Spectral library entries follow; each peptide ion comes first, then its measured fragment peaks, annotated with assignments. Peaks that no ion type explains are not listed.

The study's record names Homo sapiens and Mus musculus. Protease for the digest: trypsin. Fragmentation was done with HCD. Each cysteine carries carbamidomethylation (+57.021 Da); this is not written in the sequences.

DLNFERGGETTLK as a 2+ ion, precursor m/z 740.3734
129.102[0.55] (y1-H2O)
130.086[0.40] (y1-NH3)
147.113[1.00] (y1)
201.123[0.44] (a2)
229.118[0.24] (b2)
260.196[0.46] (y2)
343.162[0.15] (b3)
361.243[0.14] (y3)
462.294[0.18] (y4)
601.775[0.27] (b11-H2O++)
626.320[0.21] (y11++)
682.861[0.60] (y12++)
705.377[0.11] (y7)
731.369[0.39] (precursor-H2O++)
775.372[0.09] (b6)
861.484[0.10] (y8)
1018.459[0.41] (b9)
1101.498[0.11] (b10-H2O)
1119.506[0.28] (b10)
1137.585[0.17] (y10)
1192.562[0.24] (a11)
1202.543[0.39] (b11-H2O)
1203.529[0.11] (b11-NH3)
1220.552[0.97] (b11)
1251.627[0.19] (y11)
1305.641[0.51] (a12)
1333.637[0.72] (b12)
Assignment confidence: very strong

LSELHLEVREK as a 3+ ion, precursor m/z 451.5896
110.071[0.43] (immonium H)
129.102[0.66] (y1-H2O)
130.086[0.60] (y1-NH3)
147.113[0.64] (y1)
201.124[0.22] (b2)
455.757[0.30] (y7++)
531.325[0.78] (y4)
620.342[0.66] (y10++)
642.354[0.20] (y5-H2O)
660.365[1.00] (y5)
773.457[0.38] (y6)
Assignment confidence: very strong